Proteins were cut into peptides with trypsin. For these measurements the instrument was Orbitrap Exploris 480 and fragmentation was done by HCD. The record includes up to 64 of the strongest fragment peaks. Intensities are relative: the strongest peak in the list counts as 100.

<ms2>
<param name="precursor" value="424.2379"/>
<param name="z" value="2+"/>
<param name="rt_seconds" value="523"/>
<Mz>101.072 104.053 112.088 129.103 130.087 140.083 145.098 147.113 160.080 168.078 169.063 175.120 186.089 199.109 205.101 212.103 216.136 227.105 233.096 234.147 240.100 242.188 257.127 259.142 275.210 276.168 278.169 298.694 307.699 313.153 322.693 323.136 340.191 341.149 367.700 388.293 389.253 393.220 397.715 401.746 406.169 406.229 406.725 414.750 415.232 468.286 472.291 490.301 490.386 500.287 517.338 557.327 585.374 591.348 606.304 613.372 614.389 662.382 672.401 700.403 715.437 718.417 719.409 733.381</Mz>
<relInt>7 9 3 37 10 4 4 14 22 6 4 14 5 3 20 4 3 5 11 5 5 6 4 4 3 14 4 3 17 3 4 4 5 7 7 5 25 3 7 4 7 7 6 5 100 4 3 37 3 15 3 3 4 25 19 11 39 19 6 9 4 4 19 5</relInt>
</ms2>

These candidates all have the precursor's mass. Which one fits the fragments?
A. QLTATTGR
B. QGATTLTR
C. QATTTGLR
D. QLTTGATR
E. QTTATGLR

(B)
How many b and y ions does each candidate match? 2 for A, 9 for B, 2 for C, 3 for D and 2 for E.

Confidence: high, 99%
Annotation: 101.072 (a(1)) | 112.088 (R-NH3 immonium) | 168.078 (b(2)-H2O) | 169.063 (b(2)-NH3) | 175.120 (y(1)) | 186.089 (b(2)) | 240.100 (b(3)-NH3) | 257.127 (b(3)) | 259.142 (y(2)-NH3) | 276.168 (y(2)) | 322.693 (y(6)-H2O^2) | 341.149 (b(4)-NH3) | 389.253 (y(3)) | 415.232 (prec-H2O^2) | 472.291 (y(4)-H2O) | 490.301 (y(4)) | 591.348 (y(5)) | 662.382 (y(6)) | 719.409 (y(7))